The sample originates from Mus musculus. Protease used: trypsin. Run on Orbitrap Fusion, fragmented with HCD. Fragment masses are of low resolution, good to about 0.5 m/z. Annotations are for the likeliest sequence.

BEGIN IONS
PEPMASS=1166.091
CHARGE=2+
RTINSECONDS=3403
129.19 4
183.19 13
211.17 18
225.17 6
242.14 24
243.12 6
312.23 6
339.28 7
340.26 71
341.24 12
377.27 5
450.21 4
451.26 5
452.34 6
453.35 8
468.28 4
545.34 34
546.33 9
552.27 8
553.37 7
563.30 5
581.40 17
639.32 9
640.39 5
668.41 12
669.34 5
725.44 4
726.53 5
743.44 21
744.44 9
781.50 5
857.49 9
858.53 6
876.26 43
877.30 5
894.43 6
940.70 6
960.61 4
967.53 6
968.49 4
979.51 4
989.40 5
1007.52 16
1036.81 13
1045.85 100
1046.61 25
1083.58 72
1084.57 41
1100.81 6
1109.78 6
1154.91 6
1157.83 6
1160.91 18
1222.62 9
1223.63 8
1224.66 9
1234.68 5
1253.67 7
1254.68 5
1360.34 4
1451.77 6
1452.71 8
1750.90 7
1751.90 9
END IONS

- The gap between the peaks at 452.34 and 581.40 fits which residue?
  That is a gap of 129.06, so it matches glutamate (E) (residue mass 129.04).

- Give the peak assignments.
  1045.85,y20^2
1083.58,y10
876.26,y17^2
1084.57,y10 iso1
545.34,y5
242.14,b2
743.44,y7
581.40,b5
1036.81,y20-H2O^2
546.33,y5 iso1
744.44,y7 iso1
1751.90,y17 iso1
857.49,y8
1750.90,y17
1253.67,y12
339.28,b3
225.17,b2-NH3
858.53,y8 iso1
940.70,y18^2
1451.77,y14
1109.78,y21^2
452.34,b4
1254.68,y12 iso1
563.30,b5-H2O
377.27,y3
960.61,b9-NH3
725.44,y7-H2O
129.19,y1-H2O

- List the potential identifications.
  IQPLEPDSPTGLPENPTPATEK
P(correct): 99%

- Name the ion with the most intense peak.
  The annotation at m/z 1045.85 is y20^2, which stands for the last 20 residues (PLEPDSPTGLPENPTPATEK), charge 2+.

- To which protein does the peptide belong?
  Zinc finger and BTB domain containing 21 (Zbtb21, E9Q444), residues 1024 to 1045.

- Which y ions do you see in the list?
  y3, y5, y7, y8, y10, y12, y14, y17, y18, y20 and y21.

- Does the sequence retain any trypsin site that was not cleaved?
  Count: 0.